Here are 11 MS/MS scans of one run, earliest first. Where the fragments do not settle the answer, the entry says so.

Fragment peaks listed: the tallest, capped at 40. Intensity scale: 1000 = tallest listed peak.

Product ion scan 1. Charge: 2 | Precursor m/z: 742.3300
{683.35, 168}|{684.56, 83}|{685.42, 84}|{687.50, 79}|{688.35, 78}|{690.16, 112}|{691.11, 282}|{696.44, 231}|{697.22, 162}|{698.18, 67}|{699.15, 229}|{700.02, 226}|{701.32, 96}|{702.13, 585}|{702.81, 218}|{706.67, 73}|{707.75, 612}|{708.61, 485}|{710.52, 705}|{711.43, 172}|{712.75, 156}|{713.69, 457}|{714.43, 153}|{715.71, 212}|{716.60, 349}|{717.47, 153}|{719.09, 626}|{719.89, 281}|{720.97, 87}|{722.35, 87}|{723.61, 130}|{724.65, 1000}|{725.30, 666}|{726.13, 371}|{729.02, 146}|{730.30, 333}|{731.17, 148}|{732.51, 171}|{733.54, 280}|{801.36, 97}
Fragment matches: none made
Ranked matches: unknown
Precursor neutral mass: 1482.645 Da

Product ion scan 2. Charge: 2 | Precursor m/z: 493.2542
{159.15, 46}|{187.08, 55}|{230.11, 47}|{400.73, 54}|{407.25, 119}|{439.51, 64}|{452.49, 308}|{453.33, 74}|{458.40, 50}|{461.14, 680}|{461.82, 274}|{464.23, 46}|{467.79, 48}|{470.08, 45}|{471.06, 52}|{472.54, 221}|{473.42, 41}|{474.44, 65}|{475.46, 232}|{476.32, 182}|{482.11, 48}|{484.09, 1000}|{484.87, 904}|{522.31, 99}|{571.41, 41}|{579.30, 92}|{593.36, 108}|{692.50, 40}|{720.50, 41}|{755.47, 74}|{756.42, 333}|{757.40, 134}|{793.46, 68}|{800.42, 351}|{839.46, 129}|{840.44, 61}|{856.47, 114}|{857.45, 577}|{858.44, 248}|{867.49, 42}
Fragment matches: 407.25 is y3 +M[Oxidation]IK; 522.31 is y4 +N[Deamidated]; 593.36 is y5 +A; 756.42 is y6 +Y; 857.45 is y7 +T; 230.11 is b2 +KT; 464.23 is b4 +YA; 579.30 is b5 +N[Deamidated]; 839.46 is b7 +M[Oxidation]I; 484.09 is p-H2O++; 757.40 is y6 M+1; 858.44 is y7 M+1
Ranked matches:
1) KTYAN[Deamidated]M[Oxidation]IK	near certain
Chemical formula: C43H72N10O14S
Bond coverage: 6 of 7
Precursor neutral mass: 984.494 Da

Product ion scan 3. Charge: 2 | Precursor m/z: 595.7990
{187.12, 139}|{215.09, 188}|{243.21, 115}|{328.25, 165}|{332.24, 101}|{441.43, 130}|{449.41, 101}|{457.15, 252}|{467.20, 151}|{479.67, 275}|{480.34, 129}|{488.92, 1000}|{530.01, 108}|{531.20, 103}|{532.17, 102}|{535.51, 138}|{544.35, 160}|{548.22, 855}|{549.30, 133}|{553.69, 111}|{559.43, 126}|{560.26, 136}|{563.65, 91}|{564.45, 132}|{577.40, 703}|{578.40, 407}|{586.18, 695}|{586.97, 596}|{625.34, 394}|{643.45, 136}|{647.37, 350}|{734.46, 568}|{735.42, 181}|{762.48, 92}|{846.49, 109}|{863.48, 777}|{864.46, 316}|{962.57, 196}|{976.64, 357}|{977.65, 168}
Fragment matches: 332.24 is y3 +ANK; 548.22 is y5 +N[Deamidated]T; 647.37 is y6 +V; 734.46 is y7 +S; 863.48 is y8 +E; 976.64 is y9 +I; 488.92 is y9++; 215.09 is b2 +DV; 328.25 is b3 +I; 457.15 is b4 +E; 544.35 is b5 +S; 643.45 is b6 +V; 243.21 is y2-H2O; 846.49 is y8-NH3; 625.34 is b6-H2O; 187.12 is a2; 549.30 is y5 M+1; 735.42 is y7 M+1; 864.46 is y8 M+1; 977.65 is y9 M+1
Ranked matches:
1) DVIESVN[Deamidated]TANK	likely
2) DVIESVNTAN[Deamidated]K	long shot
Precursor neutral mass: 1189.583 Da

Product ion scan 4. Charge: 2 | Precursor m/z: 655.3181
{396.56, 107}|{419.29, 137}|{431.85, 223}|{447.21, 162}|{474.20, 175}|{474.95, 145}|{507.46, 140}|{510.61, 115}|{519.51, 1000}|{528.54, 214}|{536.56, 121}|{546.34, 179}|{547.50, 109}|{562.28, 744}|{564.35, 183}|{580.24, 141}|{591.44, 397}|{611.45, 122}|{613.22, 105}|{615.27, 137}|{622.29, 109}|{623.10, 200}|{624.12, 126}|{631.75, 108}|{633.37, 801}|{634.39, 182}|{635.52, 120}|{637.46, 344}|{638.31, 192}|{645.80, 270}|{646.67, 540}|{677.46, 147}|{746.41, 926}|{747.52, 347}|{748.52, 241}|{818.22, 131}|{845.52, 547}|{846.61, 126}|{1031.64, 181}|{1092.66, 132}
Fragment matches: 562.28 is y6; 633.37 is y7 +A; 746.41 is y8 +I; 845.52 is y9 +V; 1031.64 is y11 +SV; 564.35 is b5; 677.46 is b6 +I; 1092.66 is b11; 447.21 is b4-H2O; 546.34 is b5-H2O; 646.67 is p-H2O++; 634.39 is y7 M+1; 747.52 is y8 M+1; 846.61 is y9 M+1
Ranked matches:
1) YDSVVIAGGN[Deamidated]DAK	very likely
Chemical formula: C56H88N14O22
Bond coverage: 6 of 12
Precursor neutral mass: 1308.622 Da

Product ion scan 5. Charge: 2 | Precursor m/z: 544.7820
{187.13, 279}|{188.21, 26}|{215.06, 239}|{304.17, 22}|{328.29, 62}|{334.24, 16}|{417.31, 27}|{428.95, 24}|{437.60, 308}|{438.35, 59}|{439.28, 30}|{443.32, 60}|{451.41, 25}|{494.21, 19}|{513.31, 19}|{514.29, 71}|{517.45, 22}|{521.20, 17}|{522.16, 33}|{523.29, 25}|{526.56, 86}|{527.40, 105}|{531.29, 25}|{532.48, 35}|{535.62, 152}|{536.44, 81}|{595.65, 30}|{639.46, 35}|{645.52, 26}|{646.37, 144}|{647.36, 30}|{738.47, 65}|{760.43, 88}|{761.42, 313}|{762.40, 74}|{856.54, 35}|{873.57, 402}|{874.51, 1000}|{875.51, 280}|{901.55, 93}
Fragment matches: 304.17 is y2 +ER; 417.31 is y3 +L; 531.29 is y4 +N; 646.37 is y5 +N[Deamidated]; 761.42 is y6 +D; 874.51 is y7 +L; 437.60 is y7++; 215.06 is b2 +TI; 328.29 is b3 +L; 443.32 is b4 +D; 513.31 is y4-H2O; 514.29 is y4-NH3; 856.54 is y7-H2O; 187.13 is a2; 535.62 is p-H2O++; 647.36 is y5 M+1; 762.40 is y6 M+1; 875.51 is y7 M+1
Ranked matches:
1) TILDN[Deamidated]NLER	very likely
2) TILDNN[Deamidated]LER	long shot
Chemical formula: C45H77N13O18
Bond coverage: 6 of 8
Precursor neutral mass: 1087.549 Da

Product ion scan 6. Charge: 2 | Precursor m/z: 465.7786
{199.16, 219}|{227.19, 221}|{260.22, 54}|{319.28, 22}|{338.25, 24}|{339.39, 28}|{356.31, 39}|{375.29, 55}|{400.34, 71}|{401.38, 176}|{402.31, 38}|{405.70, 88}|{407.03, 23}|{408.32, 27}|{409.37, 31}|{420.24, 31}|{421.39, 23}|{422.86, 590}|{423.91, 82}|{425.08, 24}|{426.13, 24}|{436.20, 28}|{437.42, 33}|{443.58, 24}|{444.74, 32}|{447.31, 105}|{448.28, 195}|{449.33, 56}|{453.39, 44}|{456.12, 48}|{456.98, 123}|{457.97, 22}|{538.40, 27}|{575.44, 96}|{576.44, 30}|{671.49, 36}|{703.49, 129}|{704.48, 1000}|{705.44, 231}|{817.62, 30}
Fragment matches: 260.22 is y2 +LK; 375.29 is y3 +N[Deamidated]; 575.44 is y5 +SI; 704.48 is y6 +E; 817.62 is y7 +I; 409.37 is y7++; 227.19 is b2 +LI; 356.31 is b3 +E; 671.49 is b6 +SIN[Deamidated]; 338.25 is b3-H2O; 538.40 is b5-H2O; 199.16 is a2; 456.98 is p-H2O++; 576.44 is y5 M+1; 705.44 is y6 M+1
Ranked matches:
1) LIESIN[Deamidated]LK	near certain
Chemical formula: C42H75N9O14
Bond coverage: 5 of 7
Precursor neutral mass: 929.543 Da

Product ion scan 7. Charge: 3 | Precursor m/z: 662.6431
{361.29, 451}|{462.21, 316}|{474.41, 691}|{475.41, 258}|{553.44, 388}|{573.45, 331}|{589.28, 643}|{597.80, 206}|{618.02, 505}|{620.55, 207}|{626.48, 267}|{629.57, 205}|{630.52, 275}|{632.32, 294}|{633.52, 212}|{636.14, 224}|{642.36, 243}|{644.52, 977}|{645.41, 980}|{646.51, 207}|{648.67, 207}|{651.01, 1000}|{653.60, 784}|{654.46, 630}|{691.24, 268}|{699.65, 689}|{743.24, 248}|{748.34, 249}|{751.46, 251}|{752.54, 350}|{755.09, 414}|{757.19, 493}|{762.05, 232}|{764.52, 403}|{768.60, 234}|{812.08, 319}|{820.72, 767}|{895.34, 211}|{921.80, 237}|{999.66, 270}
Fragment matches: 361.29 is y3 +SVR; 474.41 is y4 +I; 573.45 is y5 +V; 553.44 is y10++; 618.02 is y11++ +E; 699.65 is y12++ +Y; 820.72 is y14++ +LE; 589.28 is b5; 757.19 is b13++; 475.41 is y4 M+1
Ranked matches:
1) GAW[Dioxidation]LEYETDSNDVISVR	long shot
Precursor neutral mass: 1984.907 Da

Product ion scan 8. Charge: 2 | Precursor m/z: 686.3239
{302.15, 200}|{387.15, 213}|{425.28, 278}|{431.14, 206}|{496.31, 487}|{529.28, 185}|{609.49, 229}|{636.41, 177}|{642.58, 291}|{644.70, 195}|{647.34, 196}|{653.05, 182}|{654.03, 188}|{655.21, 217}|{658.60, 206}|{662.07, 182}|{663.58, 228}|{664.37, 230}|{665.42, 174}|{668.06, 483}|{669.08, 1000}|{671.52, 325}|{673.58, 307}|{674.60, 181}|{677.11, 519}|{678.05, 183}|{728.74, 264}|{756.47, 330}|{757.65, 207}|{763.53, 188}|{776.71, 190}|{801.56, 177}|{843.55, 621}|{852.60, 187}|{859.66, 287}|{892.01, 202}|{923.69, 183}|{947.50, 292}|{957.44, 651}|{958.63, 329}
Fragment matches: 425.28 is y3 +YDK; 496.31 is y4 +A; 609.49 is y5 +L; 756.47 is y6 +F; 843.55 is y7 +S; 957.44 is y8 +N; 302.15 is b3 +AN[Deamidated]D; 529.28 is b5 +LN; 763.53 is b7 +SF; 947.50 is b9 +LA; 387.15 is a4; 677.11 is p-H2O++; 757.65 is y6 M+1; 958.63 is y8 M+1
Ranked matches:
1) AN[Deamidated]DLNSFLAYDK	very likely
Chemical formula: C61H90N14O22
Bond coverage: 7 of 11
Precursor neutral mass: 1370.633 Da

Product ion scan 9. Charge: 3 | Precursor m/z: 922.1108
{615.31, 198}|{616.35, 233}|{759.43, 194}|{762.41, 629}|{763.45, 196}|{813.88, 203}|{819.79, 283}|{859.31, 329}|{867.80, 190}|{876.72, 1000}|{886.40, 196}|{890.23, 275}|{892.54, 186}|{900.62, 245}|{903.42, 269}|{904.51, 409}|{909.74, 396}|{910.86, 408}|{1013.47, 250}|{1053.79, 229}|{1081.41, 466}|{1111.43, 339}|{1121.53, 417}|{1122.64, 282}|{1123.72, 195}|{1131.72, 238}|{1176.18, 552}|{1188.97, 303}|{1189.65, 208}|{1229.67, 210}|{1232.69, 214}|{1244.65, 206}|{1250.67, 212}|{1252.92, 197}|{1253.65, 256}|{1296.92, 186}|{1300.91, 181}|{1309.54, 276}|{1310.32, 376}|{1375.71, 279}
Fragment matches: 616.35 is y5; 892.54 is y7 +M[Dioxidation]L; 1121.53 is y9 +ND; 1250.67 is y10 +E; 876.72 is y15++; 1053.79 is y18++ +LQL; 1111.43 is y19++ +D; 1296.92 is y22++ +EIE; 1013.47 is b9; 1131.72 is b20++; 1188.97 is b21++ +N; 1252.92 is b22++ +E; 1309.54 is b23++ +I; 1122.64 is y9 M+1
Ranked matches:
1) ATEIEDLQLGKDNSENDM[Dioxidation]LLNEIK	very likely
Chemical formula: C114H190N30O47S
Bond coverage: 12 of 23
Precursor neutral mass: 2763.311 Da

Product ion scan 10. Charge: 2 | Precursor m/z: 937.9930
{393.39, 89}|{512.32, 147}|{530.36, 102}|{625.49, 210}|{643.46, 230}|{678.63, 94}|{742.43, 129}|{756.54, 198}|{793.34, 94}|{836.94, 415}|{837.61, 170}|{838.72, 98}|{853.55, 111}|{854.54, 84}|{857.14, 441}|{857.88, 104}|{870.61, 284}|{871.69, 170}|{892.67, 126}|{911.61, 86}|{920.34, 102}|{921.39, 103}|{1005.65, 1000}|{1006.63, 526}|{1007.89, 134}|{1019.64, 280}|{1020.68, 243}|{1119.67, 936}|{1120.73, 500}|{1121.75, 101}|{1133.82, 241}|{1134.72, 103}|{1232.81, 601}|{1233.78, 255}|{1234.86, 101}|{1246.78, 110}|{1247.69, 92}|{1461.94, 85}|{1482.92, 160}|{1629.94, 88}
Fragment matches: 393.39 is y3 +FVK; 678.63 is y6 +GEV; 1005.65 is y9 +PET; 1119.67 is y10 +N; 1232.81 is y11 +I; 530.36 is b5; 643.46 is b6 +I; 756.54 is b7 +I; 870.61 is b8 +N; 1482.92 is b14; 1629.94 is b15 +F; 512.32 is b5-H2O; 625.49 is b6-H2O; 853.55 is b8-NH3; 871.69 is b8 M+1; 1006.63 is y9 M+1; 1120.73 is y10 M+1; 1233.78 is y11 M+1
Ranked matches:
1) ISAE[Methyl]DIINPETGEVFVK	likely
2) ISAED[Methyl]IINPETGEVFVK	long shot
Precursor neutral mass: 1873.971 Da

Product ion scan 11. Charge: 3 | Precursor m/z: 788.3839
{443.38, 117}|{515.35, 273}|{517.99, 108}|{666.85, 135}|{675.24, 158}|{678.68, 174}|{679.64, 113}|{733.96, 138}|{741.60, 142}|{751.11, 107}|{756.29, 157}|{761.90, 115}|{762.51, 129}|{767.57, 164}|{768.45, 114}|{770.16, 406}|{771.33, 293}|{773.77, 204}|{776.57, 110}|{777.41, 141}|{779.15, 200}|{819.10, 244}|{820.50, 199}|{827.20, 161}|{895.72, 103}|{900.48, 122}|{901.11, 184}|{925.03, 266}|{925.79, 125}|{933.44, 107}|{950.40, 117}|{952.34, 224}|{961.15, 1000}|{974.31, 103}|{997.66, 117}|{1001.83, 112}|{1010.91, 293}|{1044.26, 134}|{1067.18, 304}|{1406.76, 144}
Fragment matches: 515.35 is y5; 933.44 is y9; 517.99 is y10++ +T; 770.16 is y14++; 961.15 is y18++; 1010.91 is y19++ +V; 1067.18 is y20++ +L; 443.38 is b4; 925.03 is b17++
Ranked matches:
1) SE[Methyl]LVPGDIVYIETGDM[Oxidation]VPADGR	long shot
Precursor neutral mass: 2362.130 Da

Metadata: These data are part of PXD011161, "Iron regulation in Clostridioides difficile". The sample analysed here came from Clostridioides difficile 050-P50-2011. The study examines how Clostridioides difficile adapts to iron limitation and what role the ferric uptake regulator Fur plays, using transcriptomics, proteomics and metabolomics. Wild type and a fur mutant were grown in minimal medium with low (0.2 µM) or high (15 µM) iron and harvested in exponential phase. Protease: trypsin. Precursors were fragmented using CID; instrument: LTQ Orbitrap Elite. MS2 resolution: low (0.5 m/z tolerance).